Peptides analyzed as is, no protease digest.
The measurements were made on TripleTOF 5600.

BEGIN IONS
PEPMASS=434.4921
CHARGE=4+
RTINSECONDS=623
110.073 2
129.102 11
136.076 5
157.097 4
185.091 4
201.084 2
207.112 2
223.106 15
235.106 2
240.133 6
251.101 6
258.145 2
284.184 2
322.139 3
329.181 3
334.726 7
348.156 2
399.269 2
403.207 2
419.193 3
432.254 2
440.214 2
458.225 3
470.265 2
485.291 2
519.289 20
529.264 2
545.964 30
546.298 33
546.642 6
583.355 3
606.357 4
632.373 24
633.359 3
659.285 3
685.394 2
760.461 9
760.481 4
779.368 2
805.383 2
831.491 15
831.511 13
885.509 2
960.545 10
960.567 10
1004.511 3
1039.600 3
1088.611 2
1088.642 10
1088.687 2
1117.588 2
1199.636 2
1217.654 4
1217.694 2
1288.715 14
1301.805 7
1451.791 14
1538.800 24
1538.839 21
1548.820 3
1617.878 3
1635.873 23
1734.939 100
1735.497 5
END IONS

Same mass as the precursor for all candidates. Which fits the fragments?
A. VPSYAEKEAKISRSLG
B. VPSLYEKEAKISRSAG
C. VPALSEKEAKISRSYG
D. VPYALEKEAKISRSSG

Result: A, VPSYAEKEAKISRSLG. Matched b and y ions per candidate: 13 for A, 4 for B, 3 for C and 3 for D.

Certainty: 99%
Ion assignments: 136.076 = imm(Y) | 258.145 = y3-H2O | 322.139 = int SYA | 329.181 = int AEK | 348.156 = int PSY | 419.193 = int PSYA | 432.254 = y4 | 458.225 = int AEKE | 519.289 = y5 | 545.964 = y15^3 | 546.298 = y15^3 iso1 | 632.373 = y6 | 760.461 = y7 | 831.511 = y8 | 960.545 = y9 | 1088.642 = y10 | 1199.636 = b11-NH3 | 1217.694 = y11 | 1288.715 = y12 | 1451.791 = y13 | 1538.800 = y14 | 1617.878 = y15-H2O | 1635.873 = y15 | 1734.939 = parent